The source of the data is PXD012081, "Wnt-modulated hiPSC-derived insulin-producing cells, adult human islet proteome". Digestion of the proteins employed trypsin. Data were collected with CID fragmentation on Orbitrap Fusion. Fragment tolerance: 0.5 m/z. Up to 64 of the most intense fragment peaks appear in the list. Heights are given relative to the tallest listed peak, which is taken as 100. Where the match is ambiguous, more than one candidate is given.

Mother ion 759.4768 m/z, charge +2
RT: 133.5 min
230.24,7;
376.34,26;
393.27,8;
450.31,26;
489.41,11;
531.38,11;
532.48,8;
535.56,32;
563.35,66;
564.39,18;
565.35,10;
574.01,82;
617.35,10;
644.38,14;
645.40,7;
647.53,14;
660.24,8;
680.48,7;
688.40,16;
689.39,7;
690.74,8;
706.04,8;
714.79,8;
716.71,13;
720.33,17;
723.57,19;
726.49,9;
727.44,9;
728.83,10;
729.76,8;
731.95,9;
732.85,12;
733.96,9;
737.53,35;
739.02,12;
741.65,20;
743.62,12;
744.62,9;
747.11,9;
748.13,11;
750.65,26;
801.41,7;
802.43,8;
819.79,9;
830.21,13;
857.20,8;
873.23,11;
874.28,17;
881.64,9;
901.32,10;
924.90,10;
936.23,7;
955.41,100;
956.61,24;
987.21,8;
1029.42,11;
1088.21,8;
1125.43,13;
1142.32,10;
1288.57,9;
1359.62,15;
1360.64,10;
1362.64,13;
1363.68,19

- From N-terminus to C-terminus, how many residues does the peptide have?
  10 residues in total.

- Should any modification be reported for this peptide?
  Yes. The peptide carries the following: a TMT 6/10/11-plex tag on the N-terminus and a TMT 6/10/11-plex tag on K10.

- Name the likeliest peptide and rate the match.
  [+229.1629]-YGLPGLAQLK[+229.1629] [high]

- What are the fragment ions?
  376.34 [y1], 393.27 [b1], 450.31 [b2], 489.41 [y2], 563.35 [b3], 564.39 [b3 13C], 617.35 [y3], 660.24 [b4], 688.40 [y4], 750.65 [precursor-H2O(2+)], 801.41 [y5], 802.43 [a6], 901.32 [b7], 955.41 [y7], 956.61 [y7 13C], 1029.42 [b8], 1125.43 [y9 or b9-NH3]

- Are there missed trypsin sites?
  Missed cleavages: none.

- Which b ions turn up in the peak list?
  b1, b2, b3, b4, b7 and b8.